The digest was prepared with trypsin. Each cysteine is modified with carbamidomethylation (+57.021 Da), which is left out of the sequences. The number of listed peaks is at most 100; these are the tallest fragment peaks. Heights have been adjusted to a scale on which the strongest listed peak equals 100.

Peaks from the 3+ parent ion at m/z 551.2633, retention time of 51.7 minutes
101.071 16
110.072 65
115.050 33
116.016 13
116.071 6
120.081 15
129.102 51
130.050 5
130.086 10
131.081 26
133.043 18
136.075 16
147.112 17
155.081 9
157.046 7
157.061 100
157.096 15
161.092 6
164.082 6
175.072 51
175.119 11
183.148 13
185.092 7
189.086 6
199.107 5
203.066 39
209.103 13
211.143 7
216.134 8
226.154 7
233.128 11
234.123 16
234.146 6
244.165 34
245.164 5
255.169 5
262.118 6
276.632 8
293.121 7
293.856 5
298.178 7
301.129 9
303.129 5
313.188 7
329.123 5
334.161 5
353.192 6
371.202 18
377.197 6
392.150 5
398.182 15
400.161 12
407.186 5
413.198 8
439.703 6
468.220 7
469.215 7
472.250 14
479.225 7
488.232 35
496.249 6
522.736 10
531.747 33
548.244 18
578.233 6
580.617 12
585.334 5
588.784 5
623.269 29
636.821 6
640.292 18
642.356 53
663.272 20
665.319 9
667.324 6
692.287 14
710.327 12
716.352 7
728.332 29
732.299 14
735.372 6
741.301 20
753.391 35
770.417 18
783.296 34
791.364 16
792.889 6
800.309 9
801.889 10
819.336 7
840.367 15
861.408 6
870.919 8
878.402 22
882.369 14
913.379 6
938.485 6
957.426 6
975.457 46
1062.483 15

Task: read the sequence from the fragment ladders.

The neutral mass is 1650.768 Da for the 3+ precursor at m/z 551.2633.

y series, read from the C-terminus, starting from water plus a proton (19.018):
y1 147.112: +128.094 = K
y2 234.146: +87.034 = S
y3 371.202: +137.056 = H
y4 472.250: +101.048 = T
y5 585.334: +113.084 = L/I
y6 642.356: +57.022 = G
y7 770.417: +128.061 = Q
Remaining mass between the last y ion and MH+: 881.36 = a gap that this step does not resolve

The b-ion series, read from the N-terminus, with a start of 1.007 (one proton):
b? 407.186: +406.179 = a gap that this step does not resolve
b? 623.269: +216.083 = a mass that would fit D + T, or E + S
b? 783.296: +160.027 = C(+57.02)
b? 882.369: +99.073 = V

Putting the steps together: <406.179><216.083>CVQGLTHSK. This is not a full sequence. I and L are not distinguished.

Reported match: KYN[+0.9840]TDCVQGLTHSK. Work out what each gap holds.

- KYN[+0.9840]: calculated 406.185, observed 406.179
- TD: calculated 216.075, observed 216.083
Total: 1650.767 Da calculated, 1650.768 Da from the precursor.

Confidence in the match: strong, 95%
Assignments:
m/z 101.071: imm(Q)
m/z 110.072: imm(H)
m/z 129.102: y1-H2O
m/z 130.086: y1-NH3
m/z 133.043: imm(C(cam))
m/z 136.075: imm(Y)
m/z 147.112: y1
m/z 216.134: y2-H2O
m/z 234.146: y2
m/z 303.129: b5-H2O²⁺
m/z 353.192: y3-H2O
m/z 371.202: y3
m/z 377.197: y7-NH3²⁺
m/z 392.150: b6²⁺
m/z 407.186: b3
m/z 472.250: y4
m/z 585.334: y5
m/z 623.269: b5
m/z 642.356: y6
m/z 753.391: y7-NH3
m/z 770.417: y7
m/z 783.296: b6
m/z 882.369: b7